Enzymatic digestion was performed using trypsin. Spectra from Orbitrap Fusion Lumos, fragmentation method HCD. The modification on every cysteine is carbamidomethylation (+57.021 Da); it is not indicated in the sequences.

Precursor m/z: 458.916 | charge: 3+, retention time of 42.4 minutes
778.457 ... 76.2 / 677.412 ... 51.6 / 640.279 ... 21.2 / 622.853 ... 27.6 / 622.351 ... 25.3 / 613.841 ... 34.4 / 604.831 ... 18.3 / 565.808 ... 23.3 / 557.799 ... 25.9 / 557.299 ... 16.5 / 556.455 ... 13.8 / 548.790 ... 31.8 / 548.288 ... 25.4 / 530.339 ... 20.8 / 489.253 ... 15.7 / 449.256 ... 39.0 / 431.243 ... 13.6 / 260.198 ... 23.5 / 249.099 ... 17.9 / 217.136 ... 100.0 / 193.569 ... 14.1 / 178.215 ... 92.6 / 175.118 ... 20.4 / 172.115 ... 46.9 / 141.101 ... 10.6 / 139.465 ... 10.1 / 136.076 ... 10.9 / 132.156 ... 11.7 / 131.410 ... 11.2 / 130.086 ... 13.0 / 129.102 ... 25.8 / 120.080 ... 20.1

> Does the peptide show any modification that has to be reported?
Yes. Present: a diglycine remnant of ubiquitin on K9.

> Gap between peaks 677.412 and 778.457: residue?
Here the gap is 101.045, a match for threonine (T) with its residue mass of 101.048.

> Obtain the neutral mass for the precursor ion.
1373.726 Da, found by subtracting 1.00728 from the m/z and multiplying the difference by 3.

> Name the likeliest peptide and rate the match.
{"MLTNHTFIK[GG]R": "confident"}

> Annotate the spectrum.
y1 +R = 175.118; y3 +IK[GG] = 530.339; y4 +F = 677.412; y5 +T = 778.457; y8++ +TNH = 565.808; y9++ +L = 622.351; y6-H2O++ = 449.256; y8-NH3++ = 557.299; y9-NH3++ = 613.841; a2 = 217.136; imm F = 120.080; y9++ 13C = 622.853

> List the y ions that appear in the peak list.
y1, y3, y4, y5, y8 and y9.

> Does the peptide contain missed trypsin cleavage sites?
There are none.

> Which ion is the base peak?
The peak at m/z 217.136 is a2: the first 2 residues (ML), charge 1+, minus CO.

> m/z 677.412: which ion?
m/z: 677.412 | Ion: y4 | Description: the last 4 residues (FIKR), charge 1+